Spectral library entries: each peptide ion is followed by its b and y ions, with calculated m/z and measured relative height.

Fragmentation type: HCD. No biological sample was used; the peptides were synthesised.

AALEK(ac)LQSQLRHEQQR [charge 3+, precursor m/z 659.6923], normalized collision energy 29
143.081 10 b2+
175.119 4 y1+
256.166 12 b3+
385.208 4 b4+
427.223 4 y6++
431.236 3 y3+
483.765 3 y7++
547.794 4 y8++
555.314 6 b5+
591.310 29 y9++
655.340 48 y10++
668.398 3 b6+
697.338 3 y5+
711.882 82 y11++
796.934 83 y12++
853.439 6 y6+
861.456 100 y13++
917.998 39 y14++
953.516 5 y15++

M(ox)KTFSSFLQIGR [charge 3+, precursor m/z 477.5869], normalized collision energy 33
175.119 14 y1+
232.140 25 y2+
237.145 1 y4++
276.138 6 b2+
293.687 3 y5++
345.224 53 y3+
377.185 3 b3+
423.197 3 b7++
473.283 100 y4+
524.254 3 b4+
586.367 58 y5+
611.286 3 b5+
698.318 17 b6+
733.436 9 y6+
820.468 3 y7+
845.386 21 b7+
958.470 2 b8+

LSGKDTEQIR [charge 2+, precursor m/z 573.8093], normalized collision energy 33
175.119 13 y1+
201.123 9 b2+
288.203 4 y2+
386.240 2 b4+
416.262 9 y3+
445.241 22 y7++
473.751 45 y8++
501.267 6 b5+
517.267 100 y9++
545.304 10 y4+
602.314 2 b6+
646.352 34 y5+
761.379 78 y6+
859.416 2 b8+
889.474 8 y7+
946.495 27 y8+
972.500 1 b9+
1033.527 14 y9+

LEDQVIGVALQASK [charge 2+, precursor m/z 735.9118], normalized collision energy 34
147.113 47 y1+
234.145 11 y2+
243.134 49 b2+
305.182 25 y3+
358.161 23 b3+
433.241 29 y4+
486.219 16 b4+
546.325 25 y5+
585.288 12 b5+
617.362 43 y6+
716.430 11 y7+
773.452 100 y8+
886.536 92 y9+
985.604 21 y10+
1166.642 3 b11+
1228.690 11 y12+

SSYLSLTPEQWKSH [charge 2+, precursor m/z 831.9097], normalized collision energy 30
156.077 16 y1+
175.071 4 b2+
243.109 17 y2+
338.135 43 b3+
371.204 18 y3+
451.219 10 b4+
456.222 9 y7++
506.746 8 y8++
538.251 13 b5+
606.804 6 y10++
651.335 5 b6+
663.346 7 y11++
685.342 9 y5+
752.383 8 b7+
788.394 4 y13++
814.384 7 y6+
911.437 100 y7+
1012.485 52 y8+
1125.569 23 y9+
1212.601 53 y10+
1325.685 10 y11+

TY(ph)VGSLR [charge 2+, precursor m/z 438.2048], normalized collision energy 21
175.119 4 y1+
288.203 2 y2+
345.085 81 b2+
375.235 4 y3+
432.257 46 y4+
444.153 16 b3+
501.174 2 b4+
531.325 100 y5+
774.355 16 y6+